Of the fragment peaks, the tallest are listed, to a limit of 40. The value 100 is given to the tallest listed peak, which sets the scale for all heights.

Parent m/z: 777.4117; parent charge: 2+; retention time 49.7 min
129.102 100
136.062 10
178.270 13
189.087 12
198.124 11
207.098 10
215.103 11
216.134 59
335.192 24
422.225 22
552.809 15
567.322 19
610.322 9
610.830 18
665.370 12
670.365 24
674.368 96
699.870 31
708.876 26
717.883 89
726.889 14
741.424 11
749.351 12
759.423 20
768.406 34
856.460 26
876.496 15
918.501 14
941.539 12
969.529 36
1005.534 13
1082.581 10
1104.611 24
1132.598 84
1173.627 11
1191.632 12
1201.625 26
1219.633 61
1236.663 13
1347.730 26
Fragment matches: {"207.098": "y2 +ST", "335.192": "y3 +K", "422.225": "y4 +S", "1082.581": "y9", "670.365": "y11++ +EK", "215.103": "b2 +VD", "741.424": "b6", "856.460": "b7 +D", "969.529": "b8 +L", "1132.598": "b9 +Y", "1219.633": "b10 +S", "610.322": "b10++", "1347.730": "b11 +K", "674.368": "b11++", "717.883": "b12++ +S", "189.087": "y2-H2O", "1201.625": "b10-H2O", "665.370": "b11-H2O++", "708.876": "b12-H2O++", "941.539": "a8", "1104.611": "a9", "1191.632": "a10", "768.406": "precursor-H2O++", "198.124": "internal-SK-H2O", "216.134": "internal-SK"}
Ranking: {"VDEKLRDLYSKST": "99%"}
PTMs: none
Molecular formula: C67H112N18O24
Calculated mass: 1552.8097 Da
Mass error: -0.5 ppm
Intensity explained: 71%
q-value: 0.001
Protein: Apolipoprotein C-II (APOC2, P02655)
Position in protein: 67-79
Species: Homo sapiens
Measured neutral mass: 1552.809 Da
Stretches of unproven order: V1-D2, E3-K4, L5-R6

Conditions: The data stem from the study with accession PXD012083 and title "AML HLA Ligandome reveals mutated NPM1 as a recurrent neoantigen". The specimen is from Homo sapiens. Sample details: clinical group: acute myeloid leukemia; extract: HLA-bound peptides (immunoprecipitation). Proteolytic digestion was not part of the sample preparation. Peptide fragmentation: HCD.